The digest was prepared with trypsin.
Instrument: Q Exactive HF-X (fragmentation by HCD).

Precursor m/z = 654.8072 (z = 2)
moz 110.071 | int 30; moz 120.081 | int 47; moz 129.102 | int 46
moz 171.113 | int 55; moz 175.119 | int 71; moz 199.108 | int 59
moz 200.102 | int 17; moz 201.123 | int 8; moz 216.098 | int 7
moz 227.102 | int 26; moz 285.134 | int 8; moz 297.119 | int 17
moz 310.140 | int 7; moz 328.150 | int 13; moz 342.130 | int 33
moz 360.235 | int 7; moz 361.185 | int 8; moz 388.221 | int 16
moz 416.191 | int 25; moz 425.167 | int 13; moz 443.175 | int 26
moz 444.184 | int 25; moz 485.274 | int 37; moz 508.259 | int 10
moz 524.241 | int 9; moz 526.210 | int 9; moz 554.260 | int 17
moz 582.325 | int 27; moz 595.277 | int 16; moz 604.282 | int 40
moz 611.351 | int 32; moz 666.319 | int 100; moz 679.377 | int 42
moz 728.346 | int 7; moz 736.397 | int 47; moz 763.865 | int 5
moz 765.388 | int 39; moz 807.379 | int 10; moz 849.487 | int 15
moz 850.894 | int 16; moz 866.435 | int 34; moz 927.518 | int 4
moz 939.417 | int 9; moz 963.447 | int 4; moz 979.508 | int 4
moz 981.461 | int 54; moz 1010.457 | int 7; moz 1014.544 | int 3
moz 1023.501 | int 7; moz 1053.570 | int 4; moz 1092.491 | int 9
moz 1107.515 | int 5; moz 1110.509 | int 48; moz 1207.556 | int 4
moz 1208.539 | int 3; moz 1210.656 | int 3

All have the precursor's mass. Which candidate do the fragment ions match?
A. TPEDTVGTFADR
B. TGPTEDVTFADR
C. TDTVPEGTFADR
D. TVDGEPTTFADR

A
b and y ions matched in the spectrum: 12 for A, 5 for B, 6 for C and 6 for D.

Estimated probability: 99%
Fragment assignments:
  175.12 y1+
  361.19 y3+
  666.32 y6+
  765.39 y7+
  866.44 y8+
  981.46 y9+
  1110.51 y10+
  1207.56 y11+
  604.28 y11++
  199.11 b2+
  328.15 b3+
  443.18 b4+
  963.45 y9-H2O+
  1092.49 y10-H2O+
  595.28 y11-H2O++
  310.14 b3-H2O+
  425.17 b4-H2O+
  526.21 b5-H2O+
  171.11 a2+
  201.12 int TV
  227.10 int PE
  342.13 int PED
  120.08 immonium F